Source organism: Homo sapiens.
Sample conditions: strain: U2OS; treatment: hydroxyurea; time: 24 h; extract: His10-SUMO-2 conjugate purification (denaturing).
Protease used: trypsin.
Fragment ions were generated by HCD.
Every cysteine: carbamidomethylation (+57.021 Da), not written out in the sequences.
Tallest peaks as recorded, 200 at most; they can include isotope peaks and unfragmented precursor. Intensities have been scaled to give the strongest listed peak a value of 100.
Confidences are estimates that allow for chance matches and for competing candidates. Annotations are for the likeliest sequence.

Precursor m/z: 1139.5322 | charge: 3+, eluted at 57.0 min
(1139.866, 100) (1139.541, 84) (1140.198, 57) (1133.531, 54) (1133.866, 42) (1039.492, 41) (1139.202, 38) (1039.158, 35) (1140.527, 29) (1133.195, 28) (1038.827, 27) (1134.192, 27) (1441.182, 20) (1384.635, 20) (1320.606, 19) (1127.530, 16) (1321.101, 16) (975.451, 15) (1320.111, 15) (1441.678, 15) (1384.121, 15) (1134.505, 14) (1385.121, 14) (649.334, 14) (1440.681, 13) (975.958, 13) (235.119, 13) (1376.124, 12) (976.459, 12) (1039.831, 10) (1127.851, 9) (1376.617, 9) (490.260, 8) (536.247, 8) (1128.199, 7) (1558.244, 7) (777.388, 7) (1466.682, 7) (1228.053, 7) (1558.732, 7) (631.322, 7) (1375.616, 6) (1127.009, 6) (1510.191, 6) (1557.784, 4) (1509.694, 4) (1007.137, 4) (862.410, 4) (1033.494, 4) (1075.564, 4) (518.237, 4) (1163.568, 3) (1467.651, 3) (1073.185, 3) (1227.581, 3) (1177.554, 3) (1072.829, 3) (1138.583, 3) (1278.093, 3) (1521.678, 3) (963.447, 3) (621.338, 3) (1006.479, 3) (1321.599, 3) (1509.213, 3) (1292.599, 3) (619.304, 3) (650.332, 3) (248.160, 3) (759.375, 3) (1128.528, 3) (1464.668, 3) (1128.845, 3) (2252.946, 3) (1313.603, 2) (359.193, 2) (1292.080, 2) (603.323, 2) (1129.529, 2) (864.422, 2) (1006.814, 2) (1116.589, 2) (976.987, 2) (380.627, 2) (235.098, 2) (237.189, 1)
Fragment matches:
* 248.16 = y2 +TK
* 490.26 = y4 +NQ
* 619.30 = y5 +E
* 862.41 = y7 +GW
* 975.45 = y17++
* 1127.01 = y20++ +STD
* 1320.11 = y24++
* 1384.12 = y25++ +Q
* 1440.68 = y26++ +L
* 1509.21 = y27++ +H
* 1038.83 = y28+++ +P
* 536.25 = b5
* 649.33 = b6 +L
* 777.39 = b7 +Q
* 963.45 = b9 +GE
* 1163.57 = b11 +TV
* 1466.68 = b14 +STD
* 359.19 = y3-NH3
* 1375.62 = y25-NH3++
* 518.24 = b5-H2O
* 631.32 = b6-H2O
* 759.38 = b7-H2O
* 621.34 = a6
* 1133.20 = p-H2O+++
* 1139.20 = p+++
* 235.12 = internal PH
* 650.33 = b6 13C
* 975.96 = y17++ 13C
* 976.46 = y17++ 13C2
* 1039.16 = y28+++ 13C
* 1039.49 = y28+++ 13C2
* 1039.83 = y28+++ 13C3
* 1133.53 = p-H2O+++ 13C
* 1133.87 = p-H2O+++ 13C2
* 1134.19 = p-H2O+++ 13C3
* 1139.54 = p+++ 13C
* 1139.87 = p+++ 13C2
* 1140.20 = p+++ 13C3
* 1320.61 = y24++ 13C
* 1321.10 = y24++ 13C2
* 1321.60 = y24++ 13C3
* 1376.12 = y25-NH3++ 13C
* 1376.62 = y25-NH3++ 13C2
* 1441.18 = y26++ 13C
* 1441.68 = y26++ 13C2
Best hit: EATPHLQGETVSTDSWGQRLGSSEGWENQTK as its M+1 isotope
Conf.: high, 90%
Mods: none | Bond coverage: 12 of 30 | Species: Homo sapiens | Residues the ladder does not order: E1-T3, G8-E9, T10-V11, S12-D14, S15-E24, G25-W26, N28-Q29, T30-K31